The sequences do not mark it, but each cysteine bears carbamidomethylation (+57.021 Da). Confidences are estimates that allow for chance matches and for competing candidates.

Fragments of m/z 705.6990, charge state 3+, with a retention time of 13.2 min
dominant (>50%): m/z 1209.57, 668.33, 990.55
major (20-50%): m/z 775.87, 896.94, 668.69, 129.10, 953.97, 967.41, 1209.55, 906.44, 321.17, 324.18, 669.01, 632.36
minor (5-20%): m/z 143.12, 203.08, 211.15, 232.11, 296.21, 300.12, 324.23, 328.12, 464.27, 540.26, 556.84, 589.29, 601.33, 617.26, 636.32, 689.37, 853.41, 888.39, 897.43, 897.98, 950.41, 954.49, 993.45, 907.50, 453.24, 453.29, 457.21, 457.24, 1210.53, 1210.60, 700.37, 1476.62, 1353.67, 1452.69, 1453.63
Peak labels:
| m/z | ion |
|---|---|
| 129.10 | y1-18 |
| 211.15 | b2 |
| 321.17 | y3 |
| 324.23 | b3 |
| 632.36 | b11^2 |
| 897.98 | b16^2 |
| 907.50 | b8 |
| 950.41 | y9-17 |
| 967.41 | y9 |
| 1452.69 | y13 |
Best match: LPLNKPDELKDETSVDSSK
Confidence: 90%
Competing matches: n/a
Modifications: none | Monoisotopic mass: 2114.0743 Da | Intensity explained: 19% | Bonds covered: 7 of 18 | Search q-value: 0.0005 | Measured neutral mass: 2114.075 Da | Stretches of unproven order: L1-P2, N4-P6, D7-E8, L9-K10, E12-D16, S17-K19

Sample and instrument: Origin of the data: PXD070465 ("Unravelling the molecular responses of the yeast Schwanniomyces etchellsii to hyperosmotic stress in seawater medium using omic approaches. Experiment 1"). The sample: organism: Schwanniomyces etchellsii; strain: CECT 11406; material: yeast cells. The digestion used trypsin. Mass spectrometer used: TripleTOF 6600+.